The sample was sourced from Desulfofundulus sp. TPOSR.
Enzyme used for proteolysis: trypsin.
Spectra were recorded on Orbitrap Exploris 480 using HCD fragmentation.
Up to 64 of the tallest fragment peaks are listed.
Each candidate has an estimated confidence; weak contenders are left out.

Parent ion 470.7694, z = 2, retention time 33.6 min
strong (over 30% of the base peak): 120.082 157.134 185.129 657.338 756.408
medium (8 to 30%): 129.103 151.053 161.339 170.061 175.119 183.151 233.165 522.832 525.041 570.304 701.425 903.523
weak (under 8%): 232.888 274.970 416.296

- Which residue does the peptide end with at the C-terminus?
  R (arginine).

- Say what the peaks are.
  y(1) = 175.119; y(4) = 570.304; y(5) = 657.338; y(6) = 756.408; b(2) = 185.129; a(2) = 157.134; imm F = 120.082

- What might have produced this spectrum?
  AIVSFFTR
How sure: 98%

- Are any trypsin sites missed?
  No site was missed.

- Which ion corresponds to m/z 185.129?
  m/z 185.129 = b(2); the first 2 residues (AI), charge 1+.